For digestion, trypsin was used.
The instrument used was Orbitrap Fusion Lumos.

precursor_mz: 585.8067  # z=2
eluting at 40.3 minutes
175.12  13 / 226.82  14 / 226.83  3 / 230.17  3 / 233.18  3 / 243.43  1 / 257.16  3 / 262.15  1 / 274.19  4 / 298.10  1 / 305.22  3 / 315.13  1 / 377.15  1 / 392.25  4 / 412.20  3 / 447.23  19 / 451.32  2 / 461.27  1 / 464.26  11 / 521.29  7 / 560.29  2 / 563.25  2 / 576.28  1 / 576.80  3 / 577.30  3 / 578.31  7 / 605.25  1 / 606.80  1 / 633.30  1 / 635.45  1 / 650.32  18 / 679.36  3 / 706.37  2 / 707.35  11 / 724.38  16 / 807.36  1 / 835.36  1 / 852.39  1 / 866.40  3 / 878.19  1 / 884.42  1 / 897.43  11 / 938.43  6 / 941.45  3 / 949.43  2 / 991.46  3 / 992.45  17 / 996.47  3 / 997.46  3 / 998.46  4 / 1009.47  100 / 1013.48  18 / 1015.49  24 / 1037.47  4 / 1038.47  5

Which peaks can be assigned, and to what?
175.12 = y1 +R, 274.19 = y2 +V, 464.26 = y3 +W[Trp->Kynurenin], 650.32 = y5 +GE, 392.25 = b1 +[TMTpro]-S, 521.29 = b2 +E, 578.31 = b3 +G, 707.35 = b4 +E, 897.43 = b5 +W[Trp->Kynurenin], 257.16 = y2-NH3, 447.23 = y3-NH3, 576.28 = y4-NH3, 633.30 = y5-NH3, 679.36 = a4, 576.80 = p-H2O²⁺, 577.30 = p-NH3²⁺, 377.15 = internal GEW[Trp->Kynurenin], 305.22 = tag ion

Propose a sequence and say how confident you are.
[TMTpro]-SEGEW[Trp->Kynurenin]VR (0.90)